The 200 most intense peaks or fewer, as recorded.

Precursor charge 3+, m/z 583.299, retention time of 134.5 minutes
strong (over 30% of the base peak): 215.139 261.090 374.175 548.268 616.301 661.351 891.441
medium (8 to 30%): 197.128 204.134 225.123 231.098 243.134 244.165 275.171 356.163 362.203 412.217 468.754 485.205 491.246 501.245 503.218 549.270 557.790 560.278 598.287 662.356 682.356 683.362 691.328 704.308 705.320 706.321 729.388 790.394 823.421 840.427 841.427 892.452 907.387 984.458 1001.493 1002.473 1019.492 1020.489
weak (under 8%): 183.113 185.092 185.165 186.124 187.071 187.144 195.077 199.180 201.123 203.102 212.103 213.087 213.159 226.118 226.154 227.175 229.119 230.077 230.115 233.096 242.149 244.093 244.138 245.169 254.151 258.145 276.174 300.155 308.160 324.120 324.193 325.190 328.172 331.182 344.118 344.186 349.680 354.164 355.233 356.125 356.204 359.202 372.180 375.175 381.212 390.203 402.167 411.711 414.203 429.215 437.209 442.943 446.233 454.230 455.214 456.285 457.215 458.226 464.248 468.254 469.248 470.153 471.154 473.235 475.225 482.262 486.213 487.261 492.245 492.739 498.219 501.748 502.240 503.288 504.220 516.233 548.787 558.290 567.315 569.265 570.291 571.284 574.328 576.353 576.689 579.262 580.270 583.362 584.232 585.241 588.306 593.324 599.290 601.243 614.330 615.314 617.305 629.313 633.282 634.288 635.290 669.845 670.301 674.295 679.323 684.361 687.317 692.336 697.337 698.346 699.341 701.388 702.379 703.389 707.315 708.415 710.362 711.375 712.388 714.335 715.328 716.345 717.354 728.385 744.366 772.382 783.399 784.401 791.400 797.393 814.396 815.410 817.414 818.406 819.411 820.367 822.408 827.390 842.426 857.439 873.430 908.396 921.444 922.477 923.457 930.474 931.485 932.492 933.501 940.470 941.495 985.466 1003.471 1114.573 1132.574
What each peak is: y6 (548.268), y7 (661.351), y9 (891.441), internal-ME (261.090), a2 (215.139), b5 (616.301), b3 (374.175), y8 (790.394), b4 (503.218), b2 (243.134), y4 (362.203), b4-18 (485.205), y10-17 (1002.473), y6 M+1 (549.270), b3-18 (356.163), b5-18 (598.287), y2 (204.134), y3 (275.171), y7 M+1 (662.356), y10-18^2 (501.245), b6 (729.388), y5 (491.246), y10-18 (1001.493), y11-18^2 (557.790), internal-TE (231.098), y9 M+1 (892.452), b2-18 (225.123), y10 M+1 (1020.489), y10 (1019.492), internal-LQ (242.149), internal-IL-28 (199.180), y11-18 (1114.573), y5 M+1 (492.245), y8-18 (772.382), internal-IL (227.175), internal-ME-28 (233.096), internal-QT-18 (212.103), y8 M+1 (791.400), internal-TE-18 (213.087), y10-18^2 M+1 (501.748), b7 (857.439), b5 M+1 (617.305), a5 (588.306), internal-TE-28 (203.102), internal-GE (187.071), y11-18^2 M+1 (558.290), y3-17 (258.145), y5-18 (473.235), b4 M+1 (504.220), y10-17 M+1 (1003.471), internal-IMEI (487.261), y7^2 (331.182), y12-18^2 (614.330), b6-18 (711.375), b5-18 M+1 (599.290), internal-ILQ (355.233), y2-18 (186.124), internal-ELG (300.155), y9-18 (873.430), internal-QT (230.115), a6 (701.388), b4-18 M+1 (486.213), b2 M+1 (244.138), y3 M+1 (276.174), a4 (475.225), internal-ILQT (456.285), b3 M+1 (375.175)
Sequence: EIMEILQTELGESAGK
Assignment confidence: 0.99
Other contenders: nothing close
Calculated monoisotopic mass: 1746.8710 Da
Intensity explained: 59%
Bonds covered: 13 of 15
Protein's organism: Homo sapiens
Observed mass: 1746.875 Da
Residues whose order the peaks leave open: E1-I2, G15-K16

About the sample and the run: The sample analysed here came from Homo sapiens. Sample details: run type: fraction series; material: cell lysate tryptic digest; method: 2D SCX-RP UHPLC-MS/MS, long gradients; fraction: SCX 10 mM salt step. Protease for the digest: trypsin. Fragmentation mode: HCD.